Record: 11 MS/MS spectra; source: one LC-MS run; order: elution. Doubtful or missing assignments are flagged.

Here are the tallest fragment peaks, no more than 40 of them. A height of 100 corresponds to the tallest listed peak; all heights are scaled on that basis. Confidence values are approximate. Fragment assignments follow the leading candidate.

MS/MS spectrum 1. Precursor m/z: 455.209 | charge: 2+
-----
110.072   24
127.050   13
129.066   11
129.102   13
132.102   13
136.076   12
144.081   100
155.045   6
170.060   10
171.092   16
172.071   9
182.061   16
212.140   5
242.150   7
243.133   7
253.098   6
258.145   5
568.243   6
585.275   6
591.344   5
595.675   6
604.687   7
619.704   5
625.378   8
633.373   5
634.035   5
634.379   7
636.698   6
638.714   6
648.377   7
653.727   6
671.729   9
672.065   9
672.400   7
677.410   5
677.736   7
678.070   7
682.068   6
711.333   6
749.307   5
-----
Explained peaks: no assignments
Hits: unidentified

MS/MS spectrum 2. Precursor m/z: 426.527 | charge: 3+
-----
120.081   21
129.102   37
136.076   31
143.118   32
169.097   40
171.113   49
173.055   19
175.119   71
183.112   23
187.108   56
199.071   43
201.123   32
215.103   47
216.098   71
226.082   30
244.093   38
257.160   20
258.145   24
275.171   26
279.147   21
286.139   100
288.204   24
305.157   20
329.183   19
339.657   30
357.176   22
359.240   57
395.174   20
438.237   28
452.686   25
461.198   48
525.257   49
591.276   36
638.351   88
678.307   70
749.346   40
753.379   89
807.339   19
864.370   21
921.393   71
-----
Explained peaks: no assignments
Hits: unknown

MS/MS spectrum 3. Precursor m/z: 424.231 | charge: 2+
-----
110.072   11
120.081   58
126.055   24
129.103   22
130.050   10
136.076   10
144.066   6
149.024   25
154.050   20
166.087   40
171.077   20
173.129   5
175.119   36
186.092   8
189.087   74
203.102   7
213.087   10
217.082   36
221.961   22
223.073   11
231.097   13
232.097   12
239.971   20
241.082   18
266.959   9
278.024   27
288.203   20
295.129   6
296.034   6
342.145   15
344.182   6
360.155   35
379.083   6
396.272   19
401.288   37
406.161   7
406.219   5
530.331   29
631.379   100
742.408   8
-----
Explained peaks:
* 175.119 = y(1) +R
* 288.203 = y(2) +L
* 401.288 = y(3) +I
* 530.331 = y(4) +E
* 631.379 = y(5) +T
* 217.082 = b(2) +SE
* 742.408 = y(6)-H2O
* 189.087 = a(2)
* 344.182 = internal TEI
Hits: {"SETEILR": "85%"}
Chemical formula: C35H62N10O14; Matched intensity: 41%; Backbone bonds with an ion: 5 of 6; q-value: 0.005; Stretches of unproven order: S1-E2

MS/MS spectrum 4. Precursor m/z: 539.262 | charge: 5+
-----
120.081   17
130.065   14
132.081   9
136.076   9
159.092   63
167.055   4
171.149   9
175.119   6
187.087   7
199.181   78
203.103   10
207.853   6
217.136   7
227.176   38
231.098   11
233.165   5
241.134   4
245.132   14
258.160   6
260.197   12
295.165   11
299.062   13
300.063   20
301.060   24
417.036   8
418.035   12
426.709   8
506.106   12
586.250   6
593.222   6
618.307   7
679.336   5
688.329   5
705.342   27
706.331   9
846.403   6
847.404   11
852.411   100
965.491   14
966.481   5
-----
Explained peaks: no assignments
Hits: no peptide assigned

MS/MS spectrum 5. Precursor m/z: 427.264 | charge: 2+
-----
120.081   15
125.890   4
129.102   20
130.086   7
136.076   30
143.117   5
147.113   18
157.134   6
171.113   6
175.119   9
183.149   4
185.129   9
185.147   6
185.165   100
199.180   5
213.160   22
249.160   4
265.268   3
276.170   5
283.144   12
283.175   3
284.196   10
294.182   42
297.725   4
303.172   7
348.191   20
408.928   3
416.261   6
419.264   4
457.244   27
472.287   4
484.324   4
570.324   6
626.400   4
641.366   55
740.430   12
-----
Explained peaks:
* 147.113 = y(1) +K
* 294.182 = y(2) +F
* 457.244 = y(3) +Y
* 570.324 = y(4) +L
* 641.366 = y(5) +A
* 740.430 = y(6) +V
* 213.160 = b(2) +LV
* 284.196 = b(3) +A
* 129.102 = y(1)-H2O
* 130.086 = y(1)-NH3
* 276.170 = y(2)-H2O
* 185.165 = a(2)
* 143.117 = internal VA-CO
* 157.134 = internal AL-CO
* 171.113 = internal VA
* 185.129 = internal AL
* 348.191 = internal ALY
* 120.081 = imm F
* 136.076 = imm Y
Hits: {"LVALYFK": "95%"}
Chemical formula: C44H68N8O9; Matched intensity: 83%; Backbone bonds with an ion: 6 of 6; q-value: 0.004; Stretches of unproven order: none

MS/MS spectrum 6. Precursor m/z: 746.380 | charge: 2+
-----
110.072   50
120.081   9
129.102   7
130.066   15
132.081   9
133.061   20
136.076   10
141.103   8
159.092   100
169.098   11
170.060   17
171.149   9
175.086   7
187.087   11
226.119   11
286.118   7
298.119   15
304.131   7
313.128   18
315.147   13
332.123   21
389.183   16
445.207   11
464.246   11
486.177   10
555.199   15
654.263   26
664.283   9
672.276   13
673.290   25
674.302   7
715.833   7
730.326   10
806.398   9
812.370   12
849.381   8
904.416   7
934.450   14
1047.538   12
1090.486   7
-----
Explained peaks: no assignments
Hits: no peptide assigned

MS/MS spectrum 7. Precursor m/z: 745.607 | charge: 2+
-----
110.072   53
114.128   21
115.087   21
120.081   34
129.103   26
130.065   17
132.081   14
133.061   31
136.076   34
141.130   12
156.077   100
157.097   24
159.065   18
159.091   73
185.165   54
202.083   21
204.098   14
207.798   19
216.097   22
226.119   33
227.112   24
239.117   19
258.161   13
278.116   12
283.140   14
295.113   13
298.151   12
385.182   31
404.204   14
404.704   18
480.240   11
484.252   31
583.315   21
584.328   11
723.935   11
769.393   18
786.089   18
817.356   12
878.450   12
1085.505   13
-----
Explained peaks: no assignments
Hits: unknown

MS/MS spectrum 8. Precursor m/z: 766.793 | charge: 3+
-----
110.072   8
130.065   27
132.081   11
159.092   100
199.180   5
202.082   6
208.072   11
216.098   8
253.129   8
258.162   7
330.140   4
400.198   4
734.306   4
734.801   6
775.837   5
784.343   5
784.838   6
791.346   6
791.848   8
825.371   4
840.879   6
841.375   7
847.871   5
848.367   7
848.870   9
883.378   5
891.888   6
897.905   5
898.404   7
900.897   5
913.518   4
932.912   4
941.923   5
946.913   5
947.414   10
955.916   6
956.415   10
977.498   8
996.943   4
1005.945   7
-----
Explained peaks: no assignments
Hits: unassigned

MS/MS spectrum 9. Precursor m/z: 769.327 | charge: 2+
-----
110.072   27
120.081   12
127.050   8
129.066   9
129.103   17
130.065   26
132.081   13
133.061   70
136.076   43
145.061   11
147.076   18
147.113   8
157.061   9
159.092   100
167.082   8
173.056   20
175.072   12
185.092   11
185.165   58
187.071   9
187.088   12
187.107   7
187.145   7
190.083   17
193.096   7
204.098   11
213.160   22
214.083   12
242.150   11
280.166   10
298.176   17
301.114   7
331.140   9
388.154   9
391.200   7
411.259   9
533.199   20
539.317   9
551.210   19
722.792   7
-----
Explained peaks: no assignments
Hits: no reliable match

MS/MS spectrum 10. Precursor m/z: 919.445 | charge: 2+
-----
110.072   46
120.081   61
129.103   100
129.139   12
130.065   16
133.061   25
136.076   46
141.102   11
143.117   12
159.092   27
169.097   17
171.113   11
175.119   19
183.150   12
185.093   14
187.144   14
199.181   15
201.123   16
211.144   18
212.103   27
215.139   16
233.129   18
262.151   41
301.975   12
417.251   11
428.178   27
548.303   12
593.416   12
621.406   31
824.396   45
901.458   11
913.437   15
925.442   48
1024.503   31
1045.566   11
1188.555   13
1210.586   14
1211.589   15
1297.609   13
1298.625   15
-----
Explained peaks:
* 175.119 = y(1) +R
* 824.396 = y(6)
* 925.442 = y(7) +T
* 1024.503 = y(8) +V
* 1210.586 = y(9) +W
* 1297.609 = y(10) +S
* 211.144 = b(2) +LP
* 913.437 = b(8)
* 183.150 = a(2)
* 428.178 = internal PTND
* 120.081 = imm F
* 159.092 = imm W
* 1211.589 = y(9) 13C
Hits: {"LPTNDSWVTPFEFER": "98%"}
Chemical formula: C85H120N20O26; Matched intensity: 37%; Backbone bonds with an ion: 7 of 14; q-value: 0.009; Stretches of unproven order: L1-P2, T3-D5, P10-E14

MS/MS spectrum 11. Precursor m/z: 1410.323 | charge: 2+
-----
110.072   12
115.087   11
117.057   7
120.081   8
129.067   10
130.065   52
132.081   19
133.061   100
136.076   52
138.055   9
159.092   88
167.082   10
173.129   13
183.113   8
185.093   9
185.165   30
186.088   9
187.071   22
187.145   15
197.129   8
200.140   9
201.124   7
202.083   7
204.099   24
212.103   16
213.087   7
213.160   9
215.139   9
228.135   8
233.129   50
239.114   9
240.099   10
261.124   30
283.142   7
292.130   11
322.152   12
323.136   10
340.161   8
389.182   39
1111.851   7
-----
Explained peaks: no assignments
Hits: no reliable match

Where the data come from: Digestion enzyme: trypsin. The instrument was Q Exactive, and the fragmentation method was HCD.